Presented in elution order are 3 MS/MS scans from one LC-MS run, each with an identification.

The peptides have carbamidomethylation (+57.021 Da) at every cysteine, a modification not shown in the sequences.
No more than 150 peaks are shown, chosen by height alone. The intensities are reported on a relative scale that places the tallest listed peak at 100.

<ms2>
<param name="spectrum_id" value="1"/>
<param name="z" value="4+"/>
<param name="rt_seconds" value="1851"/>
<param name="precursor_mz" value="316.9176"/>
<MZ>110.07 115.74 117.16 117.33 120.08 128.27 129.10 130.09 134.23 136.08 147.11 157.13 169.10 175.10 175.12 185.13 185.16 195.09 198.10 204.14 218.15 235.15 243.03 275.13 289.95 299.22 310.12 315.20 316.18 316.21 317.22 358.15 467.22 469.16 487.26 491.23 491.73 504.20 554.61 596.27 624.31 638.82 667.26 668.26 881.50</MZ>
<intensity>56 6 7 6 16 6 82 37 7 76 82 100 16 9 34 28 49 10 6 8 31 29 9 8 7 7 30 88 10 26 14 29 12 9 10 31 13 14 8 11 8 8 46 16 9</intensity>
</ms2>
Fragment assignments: y1 +K = 147.11, y2 +A = 218.15, y3 +P = 315.20, y6 +HGD = 624.31, y9^2 +YGH = 491.23, b2 +AL = 185.13, y1-H2O = 129.10, y1-NH3 = 130.09, a2 = 157.13, int(PA) = 169.10, int(GH) = 195.09, int(HH) = 275.13, int(HGD) = 310.12, int(YGH) = 358.15, immonium H = 110.07, immonium Y = 136.08, y3 iso1 = 316.21, y9^2 iso1 = 491.73
Likeliest peptide: ALVYGHHGDPAK
ID confidence: 0.99
Error: +4.2 ppm | Matched intensity: 67% | Protein: Enoyl-[acyl-carrier-protein] reductase, mitochondrial (MECR, Q9BV79) | Taxon: Homo sapiens | Observed mass: 1263.641 Da | Residues whose order the peaks leave open: A1-L2, Y4-H6, H7-D9

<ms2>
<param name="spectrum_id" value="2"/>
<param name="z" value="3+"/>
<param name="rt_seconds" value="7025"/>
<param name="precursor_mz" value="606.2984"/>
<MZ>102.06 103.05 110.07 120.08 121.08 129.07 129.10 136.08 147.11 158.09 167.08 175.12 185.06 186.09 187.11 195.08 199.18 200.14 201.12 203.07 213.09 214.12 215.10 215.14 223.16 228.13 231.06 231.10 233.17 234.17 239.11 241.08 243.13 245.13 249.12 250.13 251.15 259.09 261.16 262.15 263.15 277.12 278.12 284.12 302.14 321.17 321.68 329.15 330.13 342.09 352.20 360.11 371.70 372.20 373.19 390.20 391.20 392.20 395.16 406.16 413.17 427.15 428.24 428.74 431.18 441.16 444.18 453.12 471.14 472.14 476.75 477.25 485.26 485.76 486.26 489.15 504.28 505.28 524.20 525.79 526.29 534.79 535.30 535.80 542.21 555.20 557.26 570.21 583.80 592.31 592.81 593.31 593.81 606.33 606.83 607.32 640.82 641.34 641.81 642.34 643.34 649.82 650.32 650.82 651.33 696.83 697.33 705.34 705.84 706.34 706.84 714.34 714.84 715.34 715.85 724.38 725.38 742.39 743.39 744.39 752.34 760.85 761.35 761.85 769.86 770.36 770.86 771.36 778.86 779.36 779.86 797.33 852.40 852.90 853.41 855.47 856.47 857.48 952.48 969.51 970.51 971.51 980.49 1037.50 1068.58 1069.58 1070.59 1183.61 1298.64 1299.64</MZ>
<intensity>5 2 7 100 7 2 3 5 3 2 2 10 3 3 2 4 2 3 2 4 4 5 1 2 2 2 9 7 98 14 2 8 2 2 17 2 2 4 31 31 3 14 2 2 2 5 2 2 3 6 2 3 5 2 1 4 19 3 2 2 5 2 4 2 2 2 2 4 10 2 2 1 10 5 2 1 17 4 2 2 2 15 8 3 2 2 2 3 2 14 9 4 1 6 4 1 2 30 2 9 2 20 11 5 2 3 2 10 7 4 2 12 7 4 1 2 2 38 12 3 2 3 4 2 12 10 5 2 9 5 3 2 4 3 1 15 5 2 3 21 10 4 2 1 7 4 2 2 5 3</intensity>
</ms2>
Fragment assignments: y1 +R = 175.12, y2 +S = 262.15, y3 +E = 391.20, y4 +I = 504.28, y5 +H = 641.34, y5^2 = 321.17, y6 +T = 742.39, y6^2 = 371.70, y7 +L = 855.47, y7^2 = 428.24, y8 +N = 969.51, y8^2 = 485.26, y9 +V = 1068.58, y9^2 = 534.79, y10 +D = 1183.61, y10^2 = 592.31, y11 +N[+0.9840] = 1298.64, y11^2 = 649.82, y12^2 +E = 714.34, y13^2 +E = 778.86, y14^2 +F = 852.40, b2 +LF = 261.16, b3 +E = 390.20, y1-NH3 = 158.09, y2-NH3 = 245.13, y3-H2O = 373.19, y4-H2O = 486.26, y6-H2O = 724.38, y8-NH3 = 952.48, y8-NH3^2 = 476.75, y9-H2O^2 = 525.79, y9-NH3^2 = 526.29, y10-NH3^2 = 583.80, b12-NH3^2 = 705.34, b13-NH3^2 = 769.86, a2 = 233.17, int(DV-CO) = 187.11, int(NL-CO) = 200.14, int(N[+0.9840]D-CO) = 203.07, int(VN) = 214.12, int(DV) = 215.10, int(LT) = 215.14, int(HI-CO) = 223.16, int(NL) = 228.13, int(N[+0.9840]D) = 231.06, int(EE-CO) = 231.10, int(TH) = 239.11, int(EE-H2O) = 241.08, int(IE) = 243.13, int(FE-CO) = 249.12, int(HI) = 251.15, int(EE) = 259.09, int(FE) = 277.12, int(DVN) = 329.15, int(N[+0.9840]DV) = 330.13, int(EN[+0.9840]D-H2O) = 342.09, int(LTH) = 352.20, int(EN[+0.9840]D) = 360.11, int(FEE) = 406.16, int(N[+0.9840]DVN) = 444.18, int(EEN[+0.9840]D) = 489.15, immonium E = 102.06, immonium H = 110.07, immonium F = 120.08, immonium F iso1 = 121.08, a2 iso1 = 234.17, int(FE-CO) iso1 = 250.13, y2 iso1 = 263.15, int(FE) iso1 = 278.12, y5^2 iso1 = 321.68, y6^2 iso1 = 372.20, y3 iso1 = 392.20, y7^2 iso1 = 428.74, y8-NH3^2 iso1 = 477.25, y8^2 iso1 = 485.76, y4 iso1 = 505.28, y9^2 iso1 = 535.30, y9^2 iso2 = 535.80, y10^2 iso1 = 592.81, y10^2 iso2 = 593.31, y10^2 iso3 = 593.81, y5 iso1 = 642.34, y5 iso2 = 643.34, y11^2 iso1 = 650.32, y11^2 iso2 = 650.82, y11^2 iso3 = 651.33, b12-NH3^2 iso1 = 705.84, b12-NH3^2 iso2 = 706.34, b12-NH3^2 iso3 = 706.84, y12^2 iso1 = 714.84, y12^2 iso2 = 715.34, y12^2 iso3 = 715.85, y6 iso1 = 743.39, y6 iso2 = 744.39, b13-NH3^2 iso1 = 770.36, b13-NH3^2 iso2 = 770.86, b13-NH3^2 iso3 = 771.36, y13^2 iso1 = 779.36, y13^2 iso2 = 779.86, y14^2 iso1 = 852.90, y14^2 iso2 = 853.41, y7 iso1 = 856.47, y7 iso2 = 857.48, y8 iso1 = 970.51, y8 iso2 = 971.51, y9 iso1 = 1069.58, y11 iso1 = 1299.64
Likeliest peptide: LFEEN[+0.9840]DVNLTHIESR
ID confidence: 0.99
Error: +5.2 ppm | Matched intensity: 89% | Protein: Phenylalanine-4-hydroxylase (PAH, P00439) | Taxon: Homo sapiens | Observed mass: 1815.873 Da | Residues whose order the peaks leave open: none

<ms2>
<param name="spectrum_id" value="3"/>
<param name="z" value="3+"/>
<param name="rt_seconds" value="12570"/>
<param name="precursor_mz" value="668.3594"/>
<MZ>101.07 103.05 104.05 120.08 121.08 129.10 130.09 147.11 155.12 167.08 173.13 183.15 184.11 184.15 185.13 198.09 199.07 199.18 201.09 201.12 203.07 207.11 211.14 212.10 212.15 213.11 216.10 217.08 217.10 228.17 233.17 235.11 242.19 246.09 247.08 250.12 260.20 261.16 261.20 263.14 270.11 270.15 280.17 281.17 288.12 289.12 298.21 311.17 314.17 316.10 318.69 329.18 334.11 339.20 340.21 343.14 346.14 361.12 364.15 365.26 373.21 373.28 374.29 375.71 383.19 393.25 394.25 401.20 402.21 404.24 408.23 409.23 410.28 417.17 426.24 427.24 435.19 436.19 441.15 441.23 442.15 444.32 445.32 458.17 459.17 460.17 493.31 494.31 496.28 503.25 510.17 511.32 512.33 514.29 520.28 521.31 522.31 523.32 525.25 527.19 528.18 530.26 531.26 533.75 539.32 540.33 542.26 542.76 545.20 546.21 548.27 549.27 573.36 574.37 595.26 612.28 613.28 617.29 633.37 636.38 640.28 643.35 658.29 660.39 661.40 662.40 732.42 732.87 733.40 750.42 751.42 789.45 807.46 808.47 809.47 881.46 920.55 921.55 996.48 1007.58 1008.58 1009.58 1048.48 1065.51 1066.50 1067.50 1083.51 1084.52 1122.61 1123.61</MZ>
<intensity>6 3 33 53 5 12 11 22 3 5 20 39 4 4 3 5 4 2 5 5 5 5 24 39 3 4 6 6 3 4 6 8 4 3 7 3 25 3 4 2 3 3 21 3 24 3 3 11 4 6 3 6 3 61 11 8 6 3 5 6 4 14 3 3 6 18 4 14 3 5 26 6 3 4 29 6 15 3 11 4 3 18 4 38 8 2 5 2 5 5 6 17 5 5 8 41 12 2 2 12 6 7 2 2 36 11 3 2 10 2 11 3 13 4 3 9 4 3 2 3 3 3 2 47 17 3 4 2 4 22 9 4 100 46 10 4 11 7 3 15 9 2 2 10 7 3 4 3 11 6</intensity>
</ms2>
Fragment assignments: y1 +K = 147.11, y2 +L = 260.20, y3 +L = 373.28, y4 +A = 444.32, y5 +E = 573.36, y6 +S = 660.39, y7 +F = 807.46, y7^2 = 404.24, y8 +I = 920.55, y9 +S = 1007.58, y10 +D = 1122.61, y13^2 +PNM = 732.87, b2 +PI = 211.14, b3 +Q = 339.20, b4 +S = 426.24, b5 +L = 539.32, b6 +P = 636.38, b7 +N = 750.42, b8 +M = 881.46, b9 +D = 996.48, b10 +S = 1083.51, y1-H2O = 129.10, y1-NH3 = 130.09, y2-H2O = 242.19, y7-H2O = 789.45, b4-H2O = 408.23, b5-H2O = 521.31, b7-NH3 = 733.40, b10-H2O = 1065.51, a2 = 183.15, a5 = 511.32, int(SL-CO) = 173.13, int(PN-CO) = 184.11, int(AL) = 185.13, int(QS-H2O) = 198.09, int(SE-H2O) = 199.07, int(EA) = 201.09, int(SL) = 201.12, int(DS) = 203.07, int(FS-CO) = 207.11, int(PN) = 212.10, int(QS) = 216.10, int(SE) = 217.08, int(FS-H2O) = 217.10, int(IF-CO) = 233.17, int(FS) = 235.11, int(NM) = 246.09, int(MD) = 247.08, int(IF) = 261.16, int(SEA-H2O) = 270.11, int(SEA) = 288.12, int(IQS-H2O) = 311.17, int(EAL) = 314.17, int(MDS-H2O) = 316.10, int(IQS) = 329.18, int(MDS) = 334.11, int(PNM) = 343.14, int(FSE-H2O) = 346.14, int(NMD) = 361.12, int(FSE) = 364.15, int(SEAL) = 401.20, int(FSEA) = 435.19, int(PNMD) = 458.17, int(PNMDS) = 545.20, int(PNMDSI) = 658.29, immonium Q = 101.07, immonium M = 104.05, immonium F = 120.08, immonium F iso1 = 121.08, a2 iso1 = 184.15, b2 iso1 = 212.15, int(PN) iso1 = 213.11, y2 iso1 = 261.20, int(SEA) iso1 = 289.12, b3 iso1 = 340.21, y3 iso1 = 374.29, int(SEAL) iso1 = 402.21, b4-H2O iso1 = 409.23, b4 iso1 = 427.24, int(FSEA) iso1 = 436.19, y4 iso1 = 445.32, int(PNMD) iso1 = 459.17, a5 iso1 = 512.33, b5-H2O iso1 = 522.31, b5-H2O iso2 = 523.32, b5 iso1 = 540.33, int(PNMDS) iso1 = 546.21, y5 iso1 = 574.37, y6 iso1 = 661.40, y6 iso2 = 662.40, b7 iso1 = 751.42, y7 iso1 = 808.47, y7 iso2 = 809.47, y8 iso1 = 921.55, y9 iso1 = 1008.58, y9 iso2 = 1009.58, b10-H2O iso1 = 1066.50, b10-H2O iso2 = 1067.50, b10 iso1 = 1084.52, y10 iso1 = 1123.61
Likeliest peptide: PIQSLPNMDSIFSEALLK
ID confidence: 0.99
Error: +5.9 ppm | Matched intensity: 84% | Protein: Peroxisomal bifunctional enzyme (EHHADH, Q08426) | Taxon: Homo sapiens | Observed mass: 2002.056 Da | Residues whose order the peaks leave open: P1-I2

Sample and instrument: The biological material was derived from Homo sapiens. Experimental condition: method: Q Exactive, LC-MS/MS. The protease here was trypsin. Fragmentation method: HCD.